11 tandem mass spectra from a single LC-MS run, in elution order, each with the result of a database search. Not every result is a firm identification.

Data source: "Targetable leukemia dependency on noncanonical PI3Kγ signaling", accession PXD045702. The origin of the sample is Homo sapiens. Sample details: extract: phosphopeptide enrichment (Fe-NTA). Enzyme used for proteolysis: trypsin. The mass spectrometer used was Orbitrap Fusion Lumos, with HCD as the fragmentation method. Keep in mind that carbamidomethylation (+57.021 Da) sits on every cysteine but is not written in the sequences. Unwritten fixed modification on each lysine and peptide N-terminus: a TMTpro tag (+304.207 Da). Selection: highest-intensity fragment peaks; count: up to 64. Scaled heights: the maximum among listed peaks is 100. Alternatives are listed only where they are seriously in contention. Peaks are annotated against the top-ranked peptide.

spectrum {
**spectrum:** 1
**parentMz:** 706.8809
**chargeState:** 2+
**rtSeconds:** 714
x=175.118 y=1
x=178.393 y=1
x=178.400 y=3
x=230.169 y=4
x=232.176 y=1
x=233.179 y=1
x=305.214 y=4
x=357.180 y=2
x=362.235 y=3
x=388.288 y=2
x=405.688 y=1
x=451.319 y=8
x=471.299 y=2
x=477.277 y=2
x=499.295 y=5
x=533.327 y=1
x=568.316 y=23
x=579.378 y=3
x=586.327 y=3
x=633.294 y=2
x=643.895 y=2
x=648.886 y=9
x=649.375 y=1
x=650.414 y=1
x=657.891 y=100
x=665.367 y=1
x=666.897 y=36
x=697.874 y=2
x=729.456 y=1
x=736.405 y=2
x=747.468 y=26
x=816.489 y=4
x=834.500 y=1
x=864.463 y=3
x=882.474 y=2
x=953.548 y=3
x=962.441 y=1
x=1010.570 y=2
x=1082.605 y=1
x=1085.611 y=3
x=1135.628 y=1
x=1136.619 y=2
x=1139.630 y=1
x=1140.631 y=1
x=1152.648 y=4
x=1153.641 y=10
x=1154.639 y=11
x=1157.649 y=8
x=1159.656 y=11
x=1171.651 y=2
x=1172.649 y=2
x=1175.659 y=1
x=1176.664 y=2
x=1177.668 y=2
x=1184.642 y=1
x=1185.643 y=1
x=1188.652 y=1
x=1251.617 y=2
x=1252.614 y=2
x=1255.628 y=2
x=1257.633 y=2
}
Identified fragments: y1 = 451.319 | y2 = 579.378 | y3 = 650.414 | y4 = 747.468 | b1 = 362.235 | b2 = 499.295 | b6 = 962.441 | y4-H2O = 729.456 | y5-H3PO4 = 816.489 | y6-H3PO4 = 953.548 | y6-H3PO4++ = 477.277 | b3-H3PO4 = 568.316 | b4-H3PO4 = 665.367 | b5-H3PO4 = 736.405 | b6-H3PO4 = 864.463 | a2 = 471.299 | p-H3PO4++ = 657.891 | p-H2O++ = 697.874 | intact tag = 305.214
ID: GHS[Phospho]PAQK
Estimated confidence: 99%
Also possible: none
Modified residues: phosphorylation on S3 | Calculated mass: 1411.7470 Da | Protein match: Zinc finger protein 638 (ZNF638, Q14966)

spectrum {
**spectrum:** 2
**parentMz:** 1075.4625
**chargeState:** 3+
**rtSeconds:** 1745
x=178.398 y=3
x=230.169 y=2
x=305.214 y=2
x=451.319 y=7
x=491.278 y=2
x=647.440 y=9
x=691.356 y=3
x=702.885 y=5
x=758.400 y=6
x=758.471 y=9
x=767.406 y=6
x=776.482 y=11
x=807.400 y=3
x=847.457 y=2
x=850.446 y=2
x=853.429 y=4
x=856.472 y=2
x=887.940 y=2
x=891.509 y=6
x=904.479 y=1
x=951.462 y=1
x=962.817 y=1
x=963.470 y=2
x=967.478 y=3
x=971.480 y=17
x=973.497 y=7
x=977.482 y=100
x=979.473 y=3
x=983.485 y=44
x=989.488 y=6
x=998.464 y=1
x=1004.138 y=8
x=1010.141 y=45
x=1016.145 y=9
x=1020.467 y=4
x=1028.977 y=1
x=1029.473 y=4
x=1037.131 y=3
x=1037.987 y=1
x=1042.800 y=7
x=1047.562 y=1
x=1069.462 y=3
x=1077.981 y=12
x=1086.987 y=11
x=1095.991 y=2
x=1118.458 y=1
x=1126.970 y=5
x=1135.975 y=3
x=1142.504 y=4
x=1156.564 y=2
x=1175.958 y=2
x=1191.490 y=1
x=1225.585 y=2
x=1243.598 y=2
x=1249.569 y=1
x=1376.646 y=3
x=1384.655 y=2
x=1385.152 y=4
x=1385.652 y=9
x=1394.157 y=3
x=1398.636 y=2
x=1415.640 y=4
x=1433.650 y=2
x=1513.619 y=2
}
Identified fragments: y1 = 451.319 | y3 = 647.440 | y4 = 776.482 | y5 = 891.509 | y9++ = 702.885 | y10++ = 767.406 | y12++ = 853.429 | b2 = 491.278 | b4 = 691.356 | b5 = 847.457 | b6 = 904.479 | y4-H2O = 758.471 | y10-H2O++ = 758.400 | y13-H3PO4++ = 887.940 | b7-H3PO4 = 973.497 | b19-H3PO4++ = 1175.958 | p-H3PO4+++ = 1042.800 | p-H2O+++ = 1069.462 | intact tag = 305.214
ID: GEAERGS[Phospho]GGS[Phospho]S[Phospho]GDELREDDEPVK
Estimated confidence: 95%
Also possible: none
Modified residues: phosphorylation on S7, phosphorylation on S10 and phosphorylation on S11 | Calculated mass: 3223.3606 Da | Protein match: Hepatoma-derived growth factor-related protein 2 (HDGFL2, Q7Z4V5)

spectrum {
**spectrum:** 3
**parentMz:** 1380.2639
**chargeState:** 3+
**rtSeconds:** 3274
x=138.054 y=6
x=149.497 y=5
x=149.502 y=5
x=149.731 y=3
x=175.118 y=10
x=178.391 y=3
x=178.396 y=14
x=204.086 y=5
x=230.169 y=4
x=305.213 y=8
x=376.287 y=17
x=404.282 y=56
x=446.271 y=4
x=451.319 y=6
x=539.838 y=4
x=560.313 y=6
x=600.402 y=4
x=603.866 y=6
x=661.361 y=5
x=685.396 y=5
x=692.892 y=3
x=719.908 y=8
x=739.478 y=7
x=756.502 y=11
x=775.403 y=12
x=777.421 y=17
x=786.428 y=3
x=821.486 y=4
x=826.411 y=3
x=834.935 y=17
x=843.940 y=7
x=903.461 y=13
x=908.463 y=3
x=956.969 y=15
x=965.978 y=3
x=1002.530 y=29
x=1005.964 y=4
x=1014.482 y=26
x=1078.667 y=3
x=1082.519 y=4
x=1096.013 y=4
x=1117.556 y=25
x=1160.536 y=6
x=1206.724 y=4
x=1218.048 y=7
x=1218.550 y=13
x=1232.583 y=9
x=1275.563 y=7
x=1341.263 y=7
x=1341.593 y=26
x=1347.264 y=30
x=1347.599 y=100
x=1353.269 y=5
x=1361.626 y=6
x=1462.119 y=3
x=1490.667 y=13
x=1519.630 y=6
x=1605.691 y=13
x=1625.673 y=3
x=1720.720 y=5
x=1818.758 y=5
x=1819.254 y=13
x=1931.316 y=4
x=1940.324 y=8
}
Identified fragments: y1 = 175.118 | y4 = 446.271 | y5 = 560.313 | y6 = 661.361 | y7 = 775.403 | y8 = 903.461 | y9 = 1002.530 | y10 = 1117.556 | y11 = 1232.583 | y12 = 1361.626 | y13 = 1490.667 | y14 = 1605.691 | y15 = 1720.720 | b1 = 404.282 | b3 = 600.402 | b4 = 756.502 | b7 = 1078.667 | b7++ = 539.838 | b8 = 1206.724 | b8++ = 603.866 | b9++ = 685.396 | b11++ = 826.411 | b14++ = 1005.964 | y31-H3PO4++ = 1818.758 | b4-NH3 = 739.478 | b10-H3PO4++ = 719.908 | b11-H3PO4++ = 777.421 | b12-H3PO4++ = 834.935 | b14-H3PO4++ = 956.969 | b15-H3PO4++ = 1014.482 | b16-H3PO4++ = 1096.013 | b17-H3PO4++ = 1160.536 | b18-H3PO4++ = 1218.048 | b19-H3PO4++ = 1275.563 | b22-H3PO4++ = 1462.119 | b23-H3PO4++ = 1519.630 | a1 = 376.287 | p-H3PO4+++ = 1347.264 | intact tag = 305.213 | b18-H3PO4++ M+1 = 1218.550 | p-H3PO4+++ M+1 = 1347.599 | y31-H3PO4++ M+1 = 1819.254
ID: VPVRPPQQYS[Phospho]DDEDDYEDDEEDDVQNTNSALR at M+1
Estimated confidence: 99%
Also possible: none
Modified residues: phosphorylation on S10 | Calculated mass: 4136.7569 Da | Protein match: Ubiquitin carboxyl-terminal hydrolase BAP1 (BAP1, Q92560)

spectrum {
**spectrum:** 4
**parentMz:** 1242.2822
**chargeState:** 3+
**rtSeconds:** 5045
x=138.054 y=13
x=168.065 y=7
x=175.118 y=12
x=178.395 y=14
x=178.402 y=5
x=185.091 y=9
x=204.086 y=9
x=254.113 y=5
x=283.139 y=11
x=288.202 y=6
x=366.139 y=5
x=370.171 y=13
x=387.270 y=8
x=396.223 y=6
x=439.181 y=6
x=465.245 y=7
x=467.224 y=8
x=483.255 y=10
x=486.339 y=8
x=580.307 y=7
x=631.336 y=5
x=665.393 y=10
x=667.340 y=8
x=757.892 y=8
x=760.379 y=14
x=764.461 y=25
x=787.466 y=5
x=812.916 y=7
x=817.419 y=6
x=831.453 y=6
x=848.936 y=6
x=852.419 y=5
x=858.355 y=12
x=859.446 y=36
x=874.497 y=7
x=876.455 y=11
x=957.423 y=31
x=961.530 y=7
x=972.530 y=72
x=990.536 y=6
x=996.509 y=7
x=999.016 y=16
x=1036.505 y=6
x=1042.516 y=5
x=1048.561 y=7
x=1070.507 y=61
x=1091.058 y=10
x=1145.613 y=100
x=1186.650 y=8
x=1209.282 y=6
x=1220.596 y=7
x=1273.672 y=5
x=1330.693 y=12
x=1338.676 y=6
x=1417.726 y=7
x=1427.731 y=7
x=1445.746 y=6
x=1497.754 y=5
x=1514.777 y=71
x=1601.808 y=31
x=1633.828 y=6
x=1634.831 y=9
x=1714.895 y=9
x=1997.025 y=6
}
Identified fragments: y1 = 175.118 | y2 = 288.202 | y3 = 387.270 | y4 = 486.339 | y7 = 787.466 | y8 = 874.497 | y9 = 961.530 | y10 = 1048.561 | y11 = 1145.613 | y12 = 1273.672 | y13 = 1330.693 | y14 = 1417.726 | y15 = 1514.777 | y15++ = 757.892 | y16 = 1601.808 | y17 = 1714.895 | y21 = 1997.025 | y21++ = 999.016 | y23++ = 1091.058 | b4 = 858.355 | b5 = 957.423 | b6 = 1070.507 | y15-NH3 = 1497.754 | b3-H3PO4 = 631.336 | b4-H3PO4 = 760.379 | b5-H3PO4 = 859.446 | b6-H3PO4 = 972.530 | b11-H3PO4 = 1445.746 | a6 = 1042.516 | p-H3PO4+++ = 1209.282 | int. PS = 185.091 | int. GQP = 283.139 | int. PSGQ = 370.171 | int. PGGAL = 396.223 | int. PSGQP = 467.224 | int. PGGALS = 483.255
ID: S[Phospho]QEEVLPSSTTPSPGGALSPSGQPSSSATEVVLR at M+1
Estimated confidence: 99%
Also possible: none
Modified residues: phosphorylation on S1 | Calculated mass: 3722.8212 Da | Protein match: Bridging integrator 2 (BIN2, Q9UBW5)

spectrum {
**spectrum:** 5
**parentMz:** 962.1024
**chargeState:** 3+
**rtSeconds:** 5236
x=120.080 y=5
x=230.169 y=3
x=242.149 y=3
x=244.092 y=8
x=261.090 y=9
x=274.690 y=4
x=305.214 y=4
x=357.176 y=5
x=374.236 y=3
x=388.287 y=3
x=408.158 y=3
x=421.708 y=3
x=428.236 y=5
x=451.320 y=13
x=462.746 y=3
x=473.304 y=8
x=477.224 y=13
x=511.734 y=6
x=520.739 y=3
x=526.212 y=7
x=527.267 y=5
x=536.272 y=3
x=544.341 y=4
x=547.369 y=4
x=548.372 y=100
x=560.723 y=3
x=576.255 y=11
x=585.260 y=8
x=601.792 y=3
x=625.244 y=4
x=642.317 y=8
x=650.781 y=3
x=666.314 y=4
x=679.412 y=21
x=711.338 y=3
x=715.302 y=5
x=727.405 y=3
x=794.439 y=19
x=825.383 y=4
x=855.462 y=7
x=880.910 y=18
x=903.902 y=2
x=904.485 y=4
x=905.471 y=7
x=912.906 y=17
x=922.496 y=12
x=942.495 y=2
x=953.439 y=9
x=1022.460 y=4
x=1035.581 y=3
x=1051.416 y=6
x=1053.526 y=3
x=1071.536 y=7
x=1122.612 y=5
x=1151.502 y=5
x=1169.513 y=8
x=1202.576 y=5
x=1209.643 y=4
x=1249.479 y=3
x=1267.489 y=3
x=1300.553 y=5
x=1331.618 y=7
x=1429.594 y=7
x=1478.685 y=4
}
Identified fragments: y1 = 451.320 | y2 = 548.372 | y2++ = 274.690 | y3 = 679.412 | y4 = 794.439 | y5 = 922.496 | y6 = 1035.581 | y7 = 1122.612 | y8 = 1209.643 | b3 = 642.317 | b6 = 1051.416 | b8 = 1267.489 | y5-H2O = 904.485 | y5-NH3 = 905.471 | b2-H3PO4 = 473.304 | b3-H3PO4 = 544.341 | b4-H3PO4 = 711.338 | b5-H3PO4 = 825.383 | b6-H3PO4 = 953.439 | b8-H3PO4 = 1169.513 | b8-H2O = 1249.479 | b9-H3PO4 = 1300.553 | b10-H3PO4 = 1429.594 | int. LQ = 242.149 | int. QD = 244.092 | int. EM = 261.090 | int. LQD = 357.176 | int. MEF = 408.158 | imm. F = 120.080 | intact tag = 305.214
ID: S[Phospho]VAS[Phospho]NQSEMEFSSLQDMPK at M+1
Estimated confidence: 99%
Also possible: none
Modified residues: phosphorylation on S1 and phosphorylation on S4 | Calculated mass: 2882.2766 Da | Protein match: Cell cycle and apoptosis regulator protein 2 (CCAR2, Q8N163)

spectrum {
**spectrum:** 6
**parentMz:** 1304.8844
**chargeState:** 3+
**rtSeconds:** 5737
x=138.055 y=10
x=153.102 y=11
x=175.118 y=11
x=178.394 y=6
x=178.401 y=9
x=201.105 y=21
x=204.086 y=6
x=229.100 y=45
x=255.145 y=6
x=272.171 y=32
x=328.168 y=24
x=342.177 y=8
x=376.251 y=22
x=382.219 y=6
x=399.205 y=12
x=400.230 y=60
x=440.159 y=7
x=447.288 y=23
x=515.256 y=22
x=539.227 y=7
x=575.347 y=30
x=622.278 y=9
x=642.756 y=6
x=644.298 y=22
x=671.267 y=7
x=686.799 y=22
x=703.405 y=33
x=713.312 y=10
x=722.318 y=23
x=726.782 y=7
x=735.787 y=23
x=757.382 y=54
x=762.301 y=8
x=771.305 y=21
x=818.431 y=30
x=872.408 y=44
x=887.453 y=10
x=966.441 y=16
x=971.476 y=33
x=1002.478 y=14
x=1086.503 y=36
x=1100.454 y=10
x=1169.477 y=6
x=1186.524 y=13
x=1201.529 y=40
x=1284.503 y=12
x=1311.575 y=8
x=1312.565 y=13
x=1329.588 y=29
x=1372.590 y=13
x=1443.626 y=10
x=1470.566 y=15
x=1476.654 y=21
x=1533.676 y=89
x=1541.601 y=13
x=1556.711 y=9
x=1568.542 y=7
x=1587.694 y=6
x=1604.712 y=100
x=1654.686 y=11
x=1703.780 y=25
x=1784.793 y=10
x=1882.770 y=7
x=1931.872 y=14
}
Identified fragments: y1 = 175.118 | y2 = 272.171 | y3 = 400.230 | y4 = 515.256 | y5 = 644.298 | y6 = 757.382 | y7 = 872.408 | y8 = 971.476 | y9 = 1086.503 | y10 = 1201.529 | y11 = 1329.588 | y12 = 1476.654 | y13 = 1533.676 | y14 = 1604.712 | y15 = 1703.780 | y17 = 1931.872 | y17++ = 966.441 | b1 = 376.251 | b2 = 447.288 | b3 = 575.347 | b4 = 703.405 | b5 = 818.431 | b7 = 1100.454 | b11 = 1568.542 | y2-NH3 = 255.145 | y3-H2O = 382.219 | y11-H2O = 1311.575 | y11-NH3 = 1312.565 | y14-NH3 = 1587.694 | b6-H3PO4 = 887.453 | b7-H3PO4 = 1002.478 | b8-H3PO4 = 1169.477 | b9-H3PO4 = 1284.503 | b11-H3PO4 = 1470.566 | b12-H3PO4 = 1541.601 | b13-H3PO4 = 1654.686 | b16-H3PO4 = 1882.770 | int. PM-CO = 201.105 | int. PM = 229.100 | int. PMV = 328.168 | int. LGGN = 342.177 | int. PMVA = 399.205
ID: AAQQDS[Phospho]DS[Phospho]DGEALGGNPMVAGFQDDVDLEDQPR at M+1
Estimated confidence: 99%
Also possible: none
Modified residues: phosphorylation on S6 and phosphorylation on S8 | Calculated mass: 3910.6203 Da | Protein match: Rab-like protein 6 (RABL6, Q3YEC7)

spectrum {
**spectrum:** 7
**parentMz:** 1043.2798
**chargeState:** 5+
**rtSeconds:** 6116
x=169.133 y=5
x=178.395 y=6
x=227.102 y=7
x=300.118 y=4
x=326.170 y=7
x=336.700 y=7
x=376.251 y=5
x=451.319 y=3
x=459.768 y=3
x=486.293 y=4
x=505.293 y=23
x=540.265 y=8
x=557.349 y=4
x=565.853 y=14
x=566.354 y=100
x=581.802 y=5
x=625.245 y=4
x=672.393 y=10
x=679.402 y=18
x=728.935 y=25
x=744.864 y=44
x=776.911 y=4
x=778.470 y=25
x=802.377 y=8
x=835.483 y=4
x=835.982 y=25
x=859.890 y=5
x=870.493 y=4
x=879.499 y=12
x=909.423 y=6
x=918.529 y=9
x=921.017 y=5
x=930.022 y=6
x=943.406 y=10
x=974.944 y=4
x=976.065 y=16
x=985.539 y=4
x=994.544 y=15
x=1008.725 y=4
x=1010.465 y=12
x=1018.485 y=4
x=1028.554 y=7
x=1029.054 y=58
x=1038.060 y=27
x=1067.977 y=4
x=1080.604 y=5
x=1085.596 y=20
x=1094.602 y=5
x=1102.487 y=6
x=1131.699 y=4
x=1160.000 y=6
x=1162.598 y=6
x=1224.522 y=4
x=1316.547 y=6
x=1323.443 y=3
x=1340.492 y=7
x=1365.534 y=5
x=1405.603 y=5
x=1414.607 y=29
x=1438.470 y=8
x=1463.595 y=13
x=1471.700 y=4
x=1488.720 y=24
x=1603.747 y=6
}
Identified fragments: y5 = 672.393 | y5++ = 336.700 | y7 = 918.529 | y7++ = 459.768 | y9 = 1162.598 | y9++ = 581.802 | y12 = 1488.720 | y12++ = 744.864 | y13 = 1603.747 | y13++ = 802.377 | y14++ = 859.890 | y15++ = 909.423 | y16++ = 974.944 | y17++ = 1010.465 | y18++ = 1067.977 | y25+++ = 1008.725 | b1 = 376.251 | b2 = 505.293 | b5 = 1131.699 | b5++ = 566.354 | b7++ = 679.402 | b8++ = 728.935 | b9++ = 778.470 | b10++ = 835.982 | b11++ = 879.499 | b12++ = 930.022 | b13++ = 994.544 | b14++ = 1038.060 | b15++ = 1094.602 | y12-NH3 = 1471.700 | y19-H3PO4++ = 1102.487 | y20-H3PO4++ = 1160.000 | y21-H3PO4++ = 1224.522 | y23-H3PO4++ = 1365.534 | y25-H3PO4++ = 1463.595 | b5-H2O++ = 557.349 | b11-H2O++ = 870.493 | b12-H2O++ = 921.017 | b13-H2O++ = 985.539 | b14-H2O++ = 1029.054 | b15-H2O++ = 1085.596 | int. EP = 227.102 | int. PEV = 326.170 | int. PEVVD = 540.265
ID: AEPPKPEVVDSTESIPVS[Phospho]DEDS[Phospho]DAMVDDPNDEDFVPFRPR at M+1
Estimated confidence: 95%
Also possible: none
Modified residues: phosphorylation on S18 and phosphorylation on S22 | Calculated mass: 5210.3490 Da | Protein match: Zinc finger MYM-type protein 3 (ZMYM3, Q14202)

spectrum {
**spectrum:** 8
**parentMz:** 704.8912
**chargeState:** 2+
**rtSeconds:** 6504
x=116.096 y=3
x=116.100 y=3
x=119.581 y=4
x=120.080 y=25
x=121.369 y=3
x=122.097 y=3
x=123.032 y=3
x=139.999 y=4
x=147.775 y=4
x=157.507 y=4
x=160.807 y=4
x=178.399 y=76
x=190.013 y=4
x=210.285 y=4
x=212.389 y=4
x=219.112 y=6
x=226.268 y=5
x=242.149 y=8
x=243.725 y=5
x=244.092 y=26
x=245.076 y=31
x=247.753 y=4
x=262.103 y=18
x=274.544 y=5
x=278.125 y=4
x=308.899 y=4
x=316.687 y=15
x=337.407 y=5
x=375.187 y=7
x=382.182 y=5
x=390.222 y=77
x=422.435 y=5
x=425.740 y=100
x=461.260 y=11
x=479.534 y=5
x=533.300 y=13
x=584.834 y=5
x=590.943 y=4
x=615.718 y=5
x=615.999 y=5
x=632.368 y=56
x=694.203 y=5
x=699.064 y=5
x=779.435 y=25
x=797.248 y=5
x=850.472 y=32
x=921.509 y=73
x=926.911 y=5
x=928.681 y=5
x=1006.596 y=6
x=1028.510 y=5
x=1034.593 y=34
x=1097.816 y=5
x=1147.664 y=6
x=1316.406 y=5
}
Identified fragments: y2 = 262.103 | y3 = 375.187 | b3 = 533.300 | b4 = 632.368 | b5 = 779.435 | b6 = 850.472 | b7 = 921.509 | b8 = 1034.593 | y2-H2O = 244.092 | y2-NH3 = 245.076 | a8 = 1006.596 | int. FA = 219.112 | int. IQ = 242.149 | imm. F = 120.080
ID: GGNVFAALIQD
Estimated confidence: 99%
Also possible: none
Modified residues: only the fixed ones | Calculated mass: 1407.7683 Da | Protein match: ATP-binding cassette sub-family F member 1 (ABCF1, Q8NE71)

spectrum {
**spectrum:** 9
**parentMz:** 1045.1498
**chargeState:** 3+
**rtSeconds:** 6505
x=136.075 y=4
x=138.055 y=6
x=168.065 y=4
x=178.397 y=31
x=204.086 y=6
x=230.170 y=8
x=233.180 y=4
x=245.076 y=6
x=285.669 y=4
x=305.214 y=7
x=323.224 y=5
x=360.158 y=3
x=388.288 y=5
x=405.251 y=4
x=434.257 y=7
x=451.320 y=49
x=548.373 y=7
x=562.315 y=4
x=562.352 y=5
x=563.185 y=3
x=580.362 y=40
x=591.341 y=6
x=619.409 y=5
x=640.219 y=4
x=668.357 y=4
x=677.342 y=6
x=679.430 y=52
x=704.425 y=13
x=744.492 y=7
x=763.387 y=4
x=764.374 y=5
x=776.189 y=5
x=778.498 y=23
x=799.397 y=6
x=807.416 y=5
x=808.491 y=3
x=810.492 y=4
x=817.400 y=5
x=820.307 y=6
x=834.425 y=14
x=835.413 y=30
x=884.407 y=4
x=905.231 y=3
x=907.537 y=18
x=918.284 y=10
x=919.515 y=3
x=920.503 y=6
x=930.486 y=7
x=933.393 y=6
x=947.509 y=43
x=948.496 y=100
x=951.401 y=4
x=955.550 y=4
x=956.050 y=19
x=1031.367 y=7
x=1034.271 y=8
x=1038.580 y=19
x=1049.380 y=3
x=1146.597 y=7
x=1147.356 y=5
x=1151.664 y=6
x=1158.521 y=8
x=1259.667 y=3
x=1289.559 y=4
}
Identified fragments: y1 = 451.320 | y2 = 580.362 | y3 = 679.430 | y4 = 778.498 | y5 = 907.537 | y6 = 1038.580 | y7 = 1151.664 | b1 = 434.257 | b2 = 562.315 | b3 = 677.342 | b4 = 764.374 | b5 = 835.413 | b6 = 948.496 | b8 = 1146.597 | y2-H2O = 562.352 | b5-H2O = 817.400 | b6-H2O = 930.486 | a5 = 807.416 | a6 = 920.503 | int. DE = 245.076 | int. MEV = 360.158 | int. PTS[Phospho]S[Phospho]QD = 776.189 | intact tag = 305.214
ID: EQN[Deamidated]SALPTS[Phospho]S[Phospho]QDEELMEVVEK at M+1
Estimated confidence: 90%
Also possible: none
Modified residues: deamidation on N3, phosphorylation on S9 and phosphorylation on S10 | Calculated mass: 3131.4156 Da | Protein match: Serine/arginine repetitive matrix protein 2 (SRRM2, Q9UQ35)

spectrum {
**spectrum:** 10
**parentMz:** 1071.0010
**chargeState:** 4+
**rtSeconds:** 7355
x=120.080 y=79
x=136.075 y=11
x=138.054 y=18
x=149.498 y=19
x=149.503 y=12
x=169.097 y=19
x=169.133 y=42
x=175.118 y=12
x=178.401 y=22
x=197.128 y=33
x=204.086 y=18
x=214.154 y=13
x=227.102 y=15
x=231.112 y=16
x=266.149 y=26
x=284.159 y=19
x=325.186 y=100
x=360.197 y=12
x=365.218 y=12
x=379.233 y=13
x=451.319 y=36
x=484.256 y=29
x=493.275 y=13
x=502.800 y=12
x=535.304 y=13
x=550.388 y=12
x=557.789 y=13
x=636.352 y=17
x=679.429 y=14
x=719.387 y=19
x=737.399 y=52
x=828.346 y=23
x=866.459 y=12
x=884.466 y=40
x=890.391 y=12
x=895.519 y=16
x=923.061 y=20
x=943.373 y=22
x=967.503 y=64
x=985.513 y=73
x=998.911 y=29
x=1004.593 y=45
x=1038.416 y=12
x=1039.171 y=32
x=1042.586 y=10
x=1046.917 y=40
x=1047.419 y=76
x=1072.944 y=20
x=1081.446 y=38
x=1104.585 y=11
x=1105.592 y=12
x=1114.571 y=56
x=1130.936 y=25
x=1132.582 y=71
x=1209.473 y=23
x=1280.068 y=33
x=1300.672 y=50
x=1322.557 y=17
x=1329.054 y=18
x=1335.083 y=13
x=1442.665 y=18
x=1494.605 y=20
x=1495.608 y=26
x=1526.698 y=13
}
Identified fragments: y1 = 175.118 | y6 = 828.346 | y7 = 943.373 | y9 = 1209.473 | y10 = 1322.557 | y12 = 1494.605 | b2 = 535.304 | b3 = 636.352 | b4 = 737.399 | b5 = 884.466 | b6 = 985.513 | b7 = 1132.582 | b9 = 1300.672 | y19-H3PO4++ = 1081.446 | b4-H2O = 719.387 | b5-H2O = 866.459 | b6-H2O = 967.503 | b7-H2O = 1114.571 | a7 = 1104.585 | int. PA = 169.097 | int. PV-CO = 169.133 | int. PV = 197.128 | int. PAP = 266.149 | int. PVS = 284.159 | int. PVQ = 325.186 | int. PAPV = 365.218 | int. PAPVQ = 493.275 | imm. F = 120.080 | a7 M+1 = 1105.592 | y12 M+1 = 1495.608
ID: TETTFTFPAPVQPVSLPS[Phospho]PTSTDGDIHEDFCSVCR at M+1
Estimated confidence: 55%
Also possible: TETTFTFPAPVQPVSLPSPTS[Phospho]TDGDIHEDFCSVCR at M+1 - 15%; TETTFTFPAPVQPVSLPSPTST[Phospho]DGDIHEDFCSVCR at M+1 - 5%; TETTFTFPAPVQPVSLPSPT[Phospho]STDGDIHEDFCSVCR at M+1 - 5%
Positional isomers that this scan does not fully resolve.
Protein match: PHD finger protein 21A (PHF21A, Q96BD5)

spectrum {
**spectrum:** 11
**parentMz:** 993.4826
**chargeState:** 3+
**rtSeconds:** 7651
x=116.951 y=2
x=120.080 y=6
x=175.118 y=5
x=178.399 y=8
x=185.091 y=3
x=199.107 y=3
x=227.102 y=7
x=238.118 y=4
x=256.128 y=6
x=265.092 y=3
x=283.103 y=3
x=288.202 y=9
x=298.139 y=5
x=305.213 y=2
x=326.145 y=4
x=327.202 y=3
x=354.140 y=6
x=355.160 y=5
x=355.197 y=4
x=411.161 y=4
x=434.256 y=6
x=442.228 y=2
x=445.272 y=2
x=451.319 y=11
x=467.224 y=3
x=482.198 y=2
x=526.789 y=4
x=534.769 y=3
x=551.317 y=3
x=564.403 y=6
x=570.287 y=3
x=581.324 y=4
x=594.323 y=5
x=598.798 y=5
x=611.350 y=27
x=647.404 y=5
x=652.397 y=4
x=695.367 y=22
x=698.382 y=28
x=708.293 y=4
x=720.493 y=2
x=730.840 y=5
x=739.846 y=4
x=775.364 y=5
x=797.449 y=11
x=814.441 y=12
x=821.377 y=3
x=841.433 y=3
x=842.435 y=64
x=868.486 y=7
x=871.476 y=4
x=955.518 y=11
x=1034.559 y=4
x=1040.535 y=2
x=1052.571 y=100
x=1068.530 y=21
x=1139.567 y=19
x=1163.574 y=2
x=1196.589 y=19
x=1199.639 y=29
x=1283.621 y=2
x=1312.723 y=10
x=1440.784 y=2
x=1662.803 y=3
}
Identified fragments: y1 = 175.118 | y2 = 288.202 | y5 = 611.350 | y6 = 698.382 | y7 = 797.449 | y8 = 868.486 | y9 = 955.518 | y10 = 1052.571 | y10++ = 526.789 | y11 = 1199.639 | y12 = 1312.723 | y14 = 1440.784 | b1 = 434.256 | b2 = 581.324 | b3 = 695.367 | b4 = 842.435 | b6 = 1068.530 | b7 = 1139.567 | b8 = 1196.589 | b9 = 1283.621 | y5-NH3 = 594.323 | y10-H2O = 1034.559 | a4 = 814.441 | a6 = 1040.535 | int. PS = 185.091 | int. PE-CO = 199.107 | int. PE = 227.102 | int. PSA-H2O = 238.118 | int. PSA = 256.128 | int. PEA = 298.139 | int. PEAG = 355.160 | int. PSAV = 355.197 | int. PSAVS = 442.228 | imm. F = 120.080 | intact tag = 305.213
ID: EFNFPEAGSS[Phospho]SGALFPSAVSPPELR at M+1
Estimated confidence: 50%
Also possible: EFNFPEAGSSS[Phospho]GALFPSAVSPPELR at M+1 - 50%
Positional isomers that this scan does not fully resolve.
Protein match: Transient receptor potential cation channel subfamily M member 7 (TRPM7, Q96QT4)